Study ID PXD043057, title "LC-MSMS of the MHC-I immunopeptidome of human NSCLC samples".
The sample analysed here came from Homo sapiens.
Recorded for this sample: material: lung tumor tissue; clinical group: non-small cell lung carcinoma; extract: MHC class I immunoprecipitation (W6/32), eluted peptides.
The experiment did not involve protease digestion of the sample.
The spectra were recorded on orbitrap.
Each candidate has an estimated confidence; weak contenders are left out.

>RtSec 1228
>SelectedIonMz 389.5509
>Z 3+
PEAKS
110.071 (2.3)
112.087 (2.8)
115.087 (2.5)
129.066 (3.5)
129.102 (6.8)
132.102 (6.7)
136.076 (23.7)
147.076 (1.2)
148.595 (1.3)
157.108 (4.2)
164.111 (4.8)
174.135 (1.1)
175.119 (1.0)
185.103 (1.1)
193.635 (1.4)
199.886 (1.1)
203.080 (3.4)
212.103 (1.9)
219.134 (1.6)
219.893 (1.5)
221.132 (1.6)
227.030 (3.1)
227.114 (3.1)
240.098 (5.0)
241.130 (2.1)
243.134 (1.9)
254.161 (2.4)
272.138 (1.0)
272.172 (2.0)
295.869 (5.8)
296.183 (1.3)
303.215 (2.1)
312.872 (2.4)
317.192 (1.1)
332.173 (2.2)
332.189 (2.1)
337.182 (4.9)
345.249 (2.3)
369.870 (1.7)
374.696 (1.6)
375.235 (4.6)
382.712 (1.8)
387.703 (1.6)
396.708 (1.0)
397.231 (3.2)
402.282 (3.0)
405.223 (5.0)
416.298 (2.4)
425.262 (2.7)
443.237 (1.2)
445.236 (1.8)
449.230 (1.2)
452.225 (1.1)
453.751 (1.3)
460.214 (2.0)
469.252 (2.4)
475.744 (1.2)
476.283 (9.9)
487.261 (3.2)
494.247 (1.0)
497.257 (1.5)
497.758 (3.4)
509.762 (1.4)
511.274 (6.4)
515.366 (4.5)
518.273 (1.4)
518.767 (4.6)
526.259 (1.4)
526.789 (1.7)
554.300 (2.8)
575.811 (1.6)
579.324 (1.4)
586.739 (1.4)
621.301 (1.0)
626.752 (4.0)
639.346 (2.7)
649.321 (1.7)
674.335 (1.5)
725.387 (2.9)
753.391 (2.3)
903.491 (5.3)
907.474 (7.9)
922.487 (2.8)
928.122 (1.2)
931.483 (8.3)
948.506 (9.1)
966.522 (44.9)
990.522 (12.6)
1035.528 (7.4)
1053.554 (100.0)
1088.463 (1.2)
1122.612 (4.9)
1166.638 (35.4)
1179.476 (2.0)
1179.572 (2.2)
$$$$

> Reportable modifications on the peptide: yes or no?
No modifications to list.

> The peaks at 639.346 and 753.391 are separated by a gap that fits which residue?
Here the gap is 114.045, a match for asparagine (N) with its residue mass of 114.043.

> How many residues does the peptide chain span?
It contains 9 residues.

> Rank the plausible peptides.
* RRTNYTRSL (0.99)

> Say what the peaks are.
ion	m/z
imm(R-17)	112.087
y(1)	132.102
imm(Y)	136.076
b(2)-17^2+	148.595
b(2)^2+	157.108
y(2)	219.134
b(2)-17	296.183
b(5)-18^2+	337.182
y(3)	375.235
b(6)-18^2+	387.703
b(6)^2+	396.708
b(3)-17	397.231
y(4)	476.283
y(8)-17^2+	497.257
b(8)-17^2+	509.762
b(4)-17	511.274
b(8)^2+	518.273
y(5)	639.346
b(5)-17	674.335
y(6)	753.391
b(7)-17	931.483
b(7)	948.506
p	1166.638